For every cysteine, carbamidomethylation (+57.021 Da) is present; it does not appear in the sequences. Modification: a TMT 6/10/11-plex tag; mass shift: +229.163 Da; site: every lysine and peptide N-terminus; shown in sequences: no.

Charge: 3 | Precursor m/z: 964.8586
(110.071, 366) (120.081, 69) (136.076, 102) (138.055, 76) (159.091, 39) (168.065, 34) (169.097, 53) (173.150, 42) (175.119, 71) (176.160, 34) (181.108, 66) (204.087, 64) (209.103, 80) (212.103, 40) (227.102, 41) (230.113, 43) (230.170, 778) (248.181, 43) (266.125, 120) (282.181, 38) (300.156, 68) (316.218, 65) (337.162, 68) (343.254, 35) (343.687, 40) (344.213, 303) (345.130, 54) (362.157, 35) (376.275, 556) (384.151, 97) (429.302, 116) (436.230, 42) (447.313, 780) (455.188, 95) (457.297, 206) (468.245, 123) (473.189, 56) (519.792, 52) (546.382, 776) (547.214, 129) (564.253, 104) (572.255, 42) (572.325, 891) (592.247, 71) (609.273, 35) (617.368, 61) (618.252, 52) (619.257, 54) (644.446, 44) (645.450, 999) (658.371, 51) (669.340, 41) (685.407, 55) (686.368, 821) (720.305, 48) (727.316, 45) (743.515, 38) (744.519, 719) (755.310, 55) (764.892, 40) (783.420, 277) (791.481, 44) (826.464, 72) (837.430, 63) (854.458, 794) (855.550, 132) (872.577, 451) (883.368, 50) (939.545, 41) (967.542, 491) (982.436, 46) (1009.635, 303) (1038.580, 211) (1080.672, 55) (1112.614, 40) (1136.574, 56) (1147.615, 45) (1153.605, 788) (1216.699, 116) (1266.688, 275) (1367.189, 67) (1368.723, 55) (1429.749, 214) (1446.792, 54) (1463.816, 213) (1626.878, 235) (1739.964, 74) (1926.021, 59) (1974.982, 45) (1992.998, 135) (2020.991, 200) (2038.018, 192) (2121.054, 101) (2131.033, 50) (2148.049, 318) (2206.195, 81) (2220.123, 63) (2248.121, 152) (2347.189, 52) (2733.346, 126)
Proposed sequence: NIDNPALADIYTEH(+15.99)AHQVVVAK
Confidence in the match: fairly high, 90%
Competing matches: none found
PTMs: oxidation on H14
Molecular formula: C123[13C]8H208N32[15N]2O39
Calculated monoisotopic mass: 2891.5547 Da
Matched intensity: 84%
Bonds covered: 20 of 21
From protein: WD repeat-containing protein 1 (WDR1, O75083)
Observed mass: 2891.554 Da
Peak annotations: 376.275 [y1], 447.313 [y2], 546.382 [y3], 645.450 [y4], 744.519 [y5], 872.577 [y6], 1009.635 [y7], 1080.672 [y8], 617.368 [y9^2], 1463.816 [y11], 1626.878 [y12], 1739.964 [y13], 1926.021 [y15], 344.213 [b1], 457.297 [b2], 572.325 [b3], 686.368 [b4], 783.420 [b5], 854.458 [b6], 967.542 [b7], 1038.580 [b8], 1153.605 [b9], 1266.688 [b10], 1429.749 [b11], 2020.991 [b16], 2248.121 [b18], 2347.189 [b19], 855.550 [y6-NH3], 1216.699 [y9-NH3], 1446.792 [y11-NH3], 669.340 [b4-NH3], 837.430 [b6-NH3], 1136.574 [b9-NH3], 2131.033 [b17-H2O], 316.218 [a1], 429.302 [a2], 658.371 [a4], 826.464 [a6], 939.545 [a7], 1992.998 [a16], 2220.123 [a18], 169.097 [PA internal], 181.108 [AH-CO internal], 209.103 [AH internal], 212.103 [NP internal], 266.125 [HQ internal], 282.181 [PAL internal], 300.156 [LAD internal], 337.162 [AHQ internal], 362.157 [H(+15.99)AH internal], 384.151 [TEH(+15.99) internal], 436.230 [AHQV internal], 455.188 [TEH(+15.99)A internal], 468.245 [PALAD internal], 547.214 [YTEH(+15.99) internal], 110.071 [Imm-H], 136.076 [Imm-Y], 230.170 [tag ion]

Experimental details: Sample organism: Homo sapiens. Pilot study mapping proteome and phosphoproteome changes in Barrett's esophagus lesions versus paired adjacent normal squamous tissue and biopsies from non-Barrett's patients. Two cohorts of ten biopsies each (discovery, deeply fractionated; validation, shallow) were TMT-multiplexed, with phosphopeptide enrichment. The proteins were cleaved with trypsin. The mass spectrometer used for acquisition was Q Exactive HF-X. Peaks come from MaxQuant's processed lists, in which most multiply charged fragments are given as 1+.